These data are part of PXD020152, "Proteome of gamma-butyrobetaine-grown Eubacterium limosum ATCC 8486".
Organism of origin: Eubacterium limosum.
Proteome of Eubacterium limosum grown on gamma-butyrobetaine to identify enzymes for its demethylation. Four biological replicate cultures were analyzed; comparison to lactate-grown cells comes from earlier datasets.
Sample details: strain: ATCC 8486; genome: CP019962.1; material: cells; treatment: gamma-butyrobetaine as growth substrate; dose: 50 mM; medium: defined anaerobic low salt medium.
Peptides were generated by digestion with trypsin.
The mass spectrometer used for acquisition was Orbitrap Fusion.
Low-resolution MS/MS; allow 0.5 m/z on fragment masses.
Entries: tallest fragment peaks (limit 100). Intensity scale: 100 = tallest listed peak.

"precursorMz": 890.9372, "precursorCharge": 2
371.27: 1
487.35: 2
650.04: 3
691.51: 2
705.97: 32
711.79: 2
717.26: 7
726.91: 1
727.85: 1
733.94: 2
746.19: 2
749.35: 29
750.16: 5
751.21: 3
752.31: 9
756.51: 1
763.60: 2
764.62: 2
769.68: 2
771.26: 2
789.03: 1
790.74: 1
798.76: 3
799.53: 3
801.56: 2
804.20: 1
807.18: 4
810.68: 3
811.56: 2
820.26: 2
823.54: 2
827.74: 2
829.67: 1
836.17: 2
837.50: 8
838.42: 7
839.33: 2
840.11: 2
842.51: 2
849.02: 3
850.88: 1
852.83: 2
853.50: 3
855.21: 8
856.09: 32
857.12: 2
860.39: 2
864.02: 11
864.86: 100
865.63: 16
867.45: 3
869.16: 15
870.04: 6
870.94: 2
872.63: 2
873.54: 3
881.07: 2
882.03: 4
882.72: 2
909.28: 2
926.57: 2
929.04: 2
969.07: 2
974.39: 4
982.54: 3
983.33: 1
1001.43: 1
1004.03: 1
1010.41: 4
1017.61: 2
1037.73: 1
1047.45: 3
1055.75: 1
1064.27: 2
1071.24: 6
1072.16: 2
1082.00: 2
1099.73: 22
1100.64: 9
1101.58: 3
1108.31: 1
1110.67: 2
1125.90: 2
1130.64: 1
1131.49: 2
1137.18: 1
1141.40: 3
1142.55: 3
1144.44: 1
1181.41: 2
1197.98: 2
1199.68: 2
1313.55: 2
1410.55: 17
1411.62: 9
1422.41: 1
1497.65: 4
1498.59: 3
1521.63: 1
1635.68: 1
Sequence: AIVSPGDMDMNYQVLK
Confidence: 99%
Chemical formula: C77H125N19O25S2; Calculated monoisotopic mass: 1779.8535 Da; Intensity explained: 22%; Cleavages seen: 6 of 15; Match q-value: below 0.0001; Neutral mass: 1779.860 Da
Assigned peaks: y12++ = 705.97; y13++ = 749.35; y12 = 1410.55; y12 isotope = 1411.62; y8 = 1010.41; prec-H2O++ = 882.03; y13 = 1497.65; y14++ = 798.76; y9 = 1141.40; y13 isotope = 1498.59; y9 isotope = 1142.55; y4 = 487.35